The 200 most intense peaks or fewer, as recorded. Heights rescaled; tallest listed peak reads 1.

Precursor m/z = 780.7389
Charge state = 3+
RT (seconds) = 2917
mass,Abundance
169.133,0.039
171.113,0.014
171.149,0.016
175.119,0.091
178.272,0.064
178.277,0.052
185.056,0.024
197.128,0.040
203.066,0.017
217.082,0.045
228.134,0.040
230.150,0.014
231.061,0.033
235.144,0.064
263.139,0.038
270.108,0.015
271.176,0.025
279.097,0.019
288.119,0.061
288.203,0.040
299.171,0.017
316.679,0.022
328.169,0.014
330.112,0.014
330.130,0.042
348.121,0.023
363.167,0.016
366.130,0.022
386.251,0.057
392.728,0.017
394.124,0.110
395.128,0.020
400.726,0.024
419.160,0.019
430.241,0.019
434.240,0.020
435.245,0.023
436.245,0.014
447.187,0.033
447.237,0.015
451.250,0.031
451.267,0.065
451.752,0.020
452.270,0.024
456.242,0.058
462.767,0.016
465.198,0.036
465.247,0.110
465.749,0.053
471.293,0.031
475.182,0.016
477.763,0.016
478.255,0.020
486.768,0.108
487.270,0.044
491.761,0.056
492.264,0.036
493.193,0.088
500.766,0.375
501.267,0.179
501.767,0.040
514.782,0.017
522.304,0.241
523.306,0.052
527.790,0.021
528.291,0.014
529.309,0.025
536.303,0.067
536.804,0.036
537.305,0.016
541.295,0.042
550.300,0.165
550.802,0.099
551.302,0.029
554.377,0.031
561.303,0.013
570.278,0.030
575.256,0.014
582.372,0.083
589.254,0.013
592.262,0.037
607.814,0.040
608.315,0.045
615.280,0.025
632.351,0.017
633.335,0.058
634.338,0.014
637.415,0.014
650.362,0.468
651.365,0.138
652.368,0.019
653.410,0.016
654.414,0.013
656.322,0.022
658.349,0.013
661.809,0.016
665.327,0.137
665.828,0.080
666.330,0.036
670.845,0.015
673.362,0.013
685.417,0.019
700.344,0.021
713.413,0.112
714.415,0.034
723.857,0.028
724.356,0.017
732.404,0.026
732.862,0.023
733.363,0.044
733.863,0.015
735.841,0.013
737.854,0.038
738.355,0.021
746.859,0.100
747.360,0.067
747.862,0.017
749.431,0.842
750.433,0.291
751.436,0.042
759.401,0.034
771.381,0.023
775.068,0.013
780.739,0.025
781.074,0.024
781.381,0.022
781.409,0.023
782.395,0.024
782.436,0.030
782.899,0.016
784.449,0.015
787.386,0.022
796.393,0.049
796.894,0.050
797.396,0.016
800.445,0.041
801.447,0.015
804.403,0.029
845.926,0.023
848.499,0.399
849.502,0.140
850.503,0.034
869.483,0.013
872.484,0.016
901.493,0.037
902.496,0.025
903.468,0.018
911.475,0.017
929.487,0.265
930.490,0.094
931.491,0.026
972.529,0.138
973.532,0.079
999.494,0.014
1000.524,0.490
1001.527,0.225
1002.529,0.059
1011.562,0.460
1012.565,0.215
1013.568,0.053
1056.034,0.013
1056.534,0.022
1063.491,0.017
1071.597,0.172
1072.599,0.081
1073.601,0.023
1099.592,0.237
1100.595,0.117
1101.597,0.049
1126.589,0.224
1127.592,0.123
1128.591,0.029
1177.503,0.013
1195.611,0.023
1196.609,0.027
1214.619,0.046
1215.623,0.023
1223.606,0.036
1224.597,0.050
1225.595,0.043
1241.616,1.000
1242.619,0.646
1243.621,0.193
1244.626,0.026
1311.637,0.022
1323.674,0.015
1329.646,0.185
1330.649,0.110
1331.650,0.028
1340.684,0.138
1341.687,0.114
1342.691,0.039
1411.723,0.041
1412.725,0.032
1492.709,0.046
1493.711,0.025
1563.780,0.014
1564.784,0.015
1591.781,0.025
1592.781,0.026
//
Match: TKRPVMSEAVN(+0.98)DYVVQAYIR [0.99]
Mods: deamidation on N11; Chemical formula: C103H166N28O32S; Backbone bonds with an ion: 17 of 19; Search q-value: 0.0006; Precursor neutral mass: 2339.195 Da; Residues the ladder does not order: T1-K2, P4-V5
What each peak is: internal PV-CO at 169.13 | internal AV at 171.11 | y1+ at 175.12 | internal PV at 197.13 | internal N(+0.98)D-CO at 203.07 | internal SE at 217.08 | internal VQ at 228.13 | b2+ at 230.15 | internal N(+0.98)D at 231.06 | internal YV-CO at 235.14 | internal YV at 263.14 | internal SEA-H2O at 270.11 | y2-NH3+ at 271.18 | internal DY at 279.10 | internal SEA at 288.12 | y2+ at 288.20 | internal VQA at 299.17 | internal PVM at 328.17 | internal MSE-H2O at 330.11 | internal VN(+0.98)D at 330.13 | internal MSE at 348.12 | internal QAY at 363.17 | b3+ at 386.25 | internal N(+0.98)DY at 394.12 | internal N(+0.98)DY 13C at 395.13 | b7++ at 400.73 | internal MSEA at 419.16 | y3-NH3+ at 434.24 | internal VMSE at 447.19 | y3+ at 451.27 | y3+ 13C at 452.27 | b8-H2O++ at 456.24 | b8++ at 465.25 | b8++ 13C at 465.75 | b9-H2O++ at 491.76 | b9-H2O++ 13C at 492.26 | internal VN(+0.98)DY at 493.19 | b9++ at 500.77 | b9++ 13C at 501.27 | b9++ 13C2 at 501.77 | y4+ at 522.30 | y4+ 13C at 523.31 | b10-H2O++ at 541.30 | b10++ at 550.30 | b10++ 13C at 550.80 | b10++ 13C2 at 551.30 | a5+ at 554.38 | b5+ at 582.37 | b11++ at 607.81 | b11++ 13C at 608.32 | internal PVMSEA at 615.28 | y5-NH3+ at 633.34 | y5-NH3+ 13C at 634.34 | y5+ at 650.36 | y5+ 13C at 651.37 | y5+ 13C2 at 652.37 | b12-H2O++ at 656.32 | b12++ at 665.33 | b12++ 13C at 665.83 | b12++ 13C2 at 666.33 | y11++ at 670.85 | a6+ at 685.42 | b6+ at 713.41 | b6+ 13C at 714.42 | y6-NH3+ at 732.40 | b13-H2O++ at 737.85 | b13-H2O++ 13C at 738.36 | b13++ at 746.86 | b13++ 13C at 747.36 | b13++ 13C2 at 747.86 | y6+ at 749.43 | y6+ 13C at 750.43 | y6+ 13C2 at 751.44 | p-NH3+++ at 775.07 | p+++ at 780.74 | p+++ 13C at 781.07 | p+++ 13C2 at 781.41 | b7-H2O+ at 782.44 | b14-H2O++ at 787.39 | b14++ at 796.39 | b14++ 13C at 796.89 | b14++ 13C2 at 797.40 | b7+ at 800.45 | b7+ 13C at 801.45 | b15++ at 845.93 | y7+ at 848.50 | y7+ 13C at 849.50 | y7+ 13C2 at 850.50 | a8+ at 901.49 | a8+ 13C at 902.50 | b8-H2O+ at 911.48 | b8+ at 929.49 | b8+ 13C at 930.49 | b8+ 13C2 at 931.49 | a9+ at 972.53 | a9+ 13C at 973.53 | b9+ at 1000.52 | b9+ 13C at 1001.53 | b9+ 13C2 at 1002.53 | y8+ at 1011.56 | y8+ 13C at 1012.57 | y8+ 13C2 at 1013.57 | y18++ at 1056.03 | y18++ 13C at 1056.53 | a10+ at 1071.60 | a10+ 13C at 1072.60 | a10+ 13C2 at 1073.60 | b10+ at 1099.59 | b10+ 13C at 1100.60 | b10+ 13C2 at 1101.60 | y9+ at 1126.59 | y9+ 13C at 1127.59 | y9+ 13C2 at 1128.59 | b11-H2O+ at 1196.61 | b11+ at 1214.62 | b11+ 13C at 1215.62 | y10-H2O+ at 1223.61 | y10-NH3+ at 1224.60 | y10-NH3+ 13C at 1225.60 | y10+ at 1241.62 | y10+ 13C at 1242.62 | y10+ 13C2 at 1243.62 | y10+ 13C3 at 1244.63 | b12-H2O+ at 1311.64 | b12+ at 1329.65 | b12+ 13C at 1330.65 | b12+ 13C2 at 1331.65 | y11+ at 1340.68 | y11+ 13C at 1341.69 | y11+ 13C2 at 1342.69 | y12+ at 1411.72 | y12+ 13C at 1412.73 | b13+ at 1492.71 | b13+ 13C at 1493.71 | a14+ at 1563.78 | a14+ 13C at 1564.78 | b14+ at 1591.78 | b14+ 13C at 1592.78

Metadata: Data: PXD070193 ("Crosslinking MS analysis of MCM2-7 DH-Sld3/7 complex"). Organism of origin: Saccharomyces cerevisiae. Crosslinking mass spectrometry was used to check the 3D organisation of the phosphorylated MCM2-7 double hexamer bound to Sld3-Sld7, especially the flexible Sld3/7 regions, in support of cryo-EM models. A single BS3-crosslinked preparation was digested and fractionated by size exclusion chromatography, and each fraction was analysed by LC-MS/MS, with some fractions injected twice. Conditions of this sample: run type: fraction series; material: purified MCM2-7 double hexamer-Sld3/Sld7 protein complex; treatment: BS3 crosslinking; dose: 5 mM BS3; extract: tryptic peptides, size exclusion enriched crosslinked peptides; fraction: SEC fraction 9. Peptides were produced with trypsin as the protease. The spectra were recorded on Orbitrap Fusion Lumos.